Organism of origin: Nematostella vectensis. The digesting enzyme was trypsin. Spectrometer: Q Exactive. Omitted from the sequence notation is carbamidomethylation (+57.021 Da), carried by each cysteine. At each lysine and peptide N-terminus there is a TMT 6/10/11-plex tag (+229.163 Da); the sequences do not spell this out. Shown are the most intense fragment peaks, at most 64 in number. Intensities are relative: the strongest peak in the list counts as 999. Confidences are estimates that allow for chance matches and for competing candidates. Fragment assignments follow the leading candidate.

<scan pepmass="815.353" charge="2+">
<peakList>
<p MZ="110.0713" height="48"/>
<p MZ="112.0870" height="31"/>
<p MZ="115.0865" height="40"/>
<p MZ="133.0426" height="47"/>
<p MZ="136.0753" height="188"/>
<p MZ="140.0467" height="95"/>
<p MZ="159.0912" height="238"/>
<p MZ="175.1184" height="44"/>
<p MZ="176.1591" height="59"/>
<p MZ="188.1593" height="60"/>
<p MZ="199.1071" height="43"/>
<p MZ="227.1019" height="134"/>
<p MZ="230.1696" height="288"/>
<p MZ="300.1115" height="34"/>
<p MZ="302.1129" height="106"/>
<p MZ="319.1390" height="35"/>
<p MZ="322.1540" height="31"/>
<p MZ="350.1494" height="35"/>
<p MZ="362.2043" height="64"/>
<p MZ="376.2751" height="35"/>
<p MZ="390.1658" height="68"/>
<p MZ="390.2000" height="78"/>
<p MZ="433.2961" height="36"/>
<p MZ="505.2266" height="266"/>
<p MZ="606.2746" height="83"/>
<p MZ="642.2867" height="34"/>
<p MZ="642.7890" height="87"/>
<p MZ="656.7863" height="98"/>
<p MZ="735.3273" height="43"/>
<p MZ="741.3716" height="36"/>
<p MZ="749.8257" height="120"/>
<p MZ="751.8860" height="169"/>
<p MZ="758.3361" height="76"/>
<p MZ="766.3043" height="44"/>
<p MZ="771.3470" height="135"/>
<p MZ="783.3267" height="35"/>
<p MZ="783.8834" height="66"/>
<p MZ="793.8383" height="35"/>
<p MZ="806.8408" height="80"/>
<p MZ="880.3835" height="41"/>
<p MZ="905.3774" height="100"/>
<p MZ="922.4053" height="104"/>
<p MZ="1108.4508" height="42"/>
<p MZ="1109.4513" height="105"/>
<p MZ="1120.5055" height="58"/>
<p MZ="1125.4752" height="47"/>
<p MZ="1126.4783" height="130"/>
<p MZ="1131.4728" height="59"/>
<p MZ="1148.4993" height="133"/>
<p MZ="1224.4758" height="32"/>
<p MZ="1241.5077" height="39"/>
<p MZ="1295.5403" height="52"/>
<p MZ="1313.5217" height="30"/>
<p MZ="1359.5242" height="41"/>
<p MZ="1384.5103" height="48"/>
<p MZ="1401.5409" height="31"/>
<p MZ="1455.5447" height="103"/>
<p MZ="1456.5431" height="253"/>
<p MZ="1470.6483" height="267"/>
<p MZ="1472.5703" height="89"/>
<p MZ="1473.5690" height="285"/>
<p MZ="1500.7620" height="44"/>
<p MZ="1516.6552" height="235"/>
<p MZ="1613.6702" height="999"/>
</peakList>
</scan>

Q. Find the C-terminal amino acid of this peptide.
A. N, asparagine.

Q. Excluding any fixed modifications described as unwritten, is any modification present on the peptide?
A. None.

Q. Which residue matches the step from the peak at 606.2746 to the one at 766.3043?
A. The gap amounts to 160.0297; the matching residue is cysteine (C) with carbamidomethylation at residue mass 160.0306.

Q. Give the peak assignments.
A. 319.1390 [y2 +WN]; 1125.4752 [y8]; 390.2000 [b1 +C]; 505.2266 [b2 +D]; 606.2746 [b3 +T]; 766.3043 [b4 +C]; 922.4053 [b5 +R]; 1148.4993 [b7 +PE]; 302.1129 [y2-NH3]; 1108.4508 [y8-NH3]; 905.3774 [b5-NH3]; 1131.4728 [b7-NH3]; 362.2043 [a1]; 1120.5055 [a7]; 806.8408 [p-NH3++]; 390.1658 [internal-PEY]; 112.0870 [Imm-R-NH3]; 133.0426 [Imm-C(cam)]; 136.0753 [Imm-Y]; 159.0912 [Imm-W]; 230.1696 [cleaved tag]

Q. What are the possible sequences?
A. CDTCRPEYWN (99%)